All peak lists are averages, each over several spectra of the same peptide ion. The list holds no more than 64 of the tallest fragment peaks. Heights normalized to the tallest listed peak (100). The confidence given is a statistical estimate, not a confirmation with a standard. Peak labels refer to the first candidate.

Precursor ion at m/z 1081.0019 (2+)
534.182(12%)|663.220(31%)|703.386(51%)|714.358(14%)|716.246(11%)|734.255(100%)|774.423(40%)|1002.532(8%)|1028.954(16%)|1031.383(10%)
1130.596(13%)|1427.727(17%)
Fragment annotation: 534.182 is b5, 663.220 is b6, 703.386 is y7, 714.358 is y14++, 716.246 is b7-H2O, 734.255 is b7, 774.423 is y8, 1002.532 is y10, 1028.954 is y20-NH3++, 1031.383 is b10, 1130.596 is y11, 1427.727 is y14
Likeliest peptide: SDEAMEAPAEQEVAPASTTVK
Match probability: 90%
Close rivals: n/a
Modified residues: none
Calculated mass: 2159.9892 Da
Bond coverage: 7 of 20
Order not shown by the fragments: S1-M5, P8-E10, E12-V13, P15-K21

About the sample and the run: Material from Zea mays was analysed. Ions fragmented via CID.